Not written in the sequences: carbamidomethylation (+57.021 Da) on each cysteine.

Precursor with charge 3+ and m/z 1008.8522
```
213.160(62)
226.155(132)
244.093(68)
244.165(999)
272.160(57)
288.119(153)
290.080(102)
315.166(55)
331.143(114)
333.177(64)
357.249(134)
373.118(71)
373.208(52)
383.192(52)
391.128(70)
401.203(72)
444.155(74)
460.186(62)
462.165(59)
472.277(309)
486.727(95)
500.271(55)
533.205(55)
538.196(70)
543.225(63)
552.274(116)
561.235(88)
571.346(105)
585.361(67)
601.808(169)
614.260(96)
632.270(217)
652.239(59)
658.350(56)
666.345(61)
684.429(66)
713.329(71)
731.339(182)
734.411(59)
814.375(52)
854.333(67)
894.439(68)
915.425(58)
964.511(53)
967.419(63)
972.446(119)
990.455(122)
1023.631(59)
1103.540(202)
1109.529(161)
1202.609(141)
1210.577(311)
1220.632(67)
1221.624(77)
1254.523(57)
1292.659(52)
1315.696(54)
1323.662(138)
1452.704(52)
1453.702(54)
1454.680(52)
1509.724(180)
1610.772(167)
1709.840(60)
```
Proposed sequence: VACETAVTTGLVLVTGEITTNCYVDIPK (confident)
Modifications: only the fixed ones
Matched intensity: 76%
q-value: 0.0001
From protein: S-adenosylmethionine synthase (metK, A3DHM4)
Protein's organism: Acetivibrio thermocellus
Observed mass: 3023.535 Da
Order not shown by the fragments: V1-C3, T8-G10, T20-N21, P27-K28
Fragment matches:
int(LV): 213.160
y2-H2O: 226.155
y2: 244.165
int(TAV): 272.160
int(TGE): 288.119
int(CE): 290.080
b3: 331.143
y3: 357.249
int(CET-H2O): 373.118
int(TAVT): 373.208
int(CET): 391.128
int(ETAV): 401.203
b4: 460.186
int(ACET): 462.165
y4: 472.277
int(CYVD): 538.196
b5-H2O: 543.225
b5: 561.235
y5: 571.346
b6-H2O: 614.260
b6: 632.270
b7-H2O: 713.329
b7: 731.339
y6: 734.411
b8-H2O: 814.375
y7: 894.439
b9-H2O: 915.425
b10-H2O: 972.446
b10: 990.455
b11: 1103.540
y9: 1109.529
b12: 1202.609
y10: 1210.577
b13: 1315.696
y11: 1323.662
y12: 1452.704
y12 M+1: 1453.702
y13: 1509.724
y14: 1610.772
y15: 1709.840

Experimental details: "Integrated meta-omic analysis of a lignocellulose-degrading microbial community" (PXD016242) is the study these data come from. A cellulose-degrading, methane-producing microbial consortium (SEM1b) enriched from a biogas reactor was grown on spruce cellulose and sampled over its life cycle at eight time points in triplicate flasks. Metaproteomics, with metatranscriptomics and metabolomics, was used to estimate absolute protein and RNA levels and protein-to-RNA ratios per population over time. The sample: organism: SEM1b microbial consortium (Ruminiclostridium thermocellum, Coprothermobacter proteolyticus, Methanothermobacter thermautotrophicus and others); material: cells from culture; medium: spruce cellulose medium; time: 23 h. The proteins were cleaved with trypsin. The measurements used Q Exactive as the mass spectrometer and HCD for fragmentation.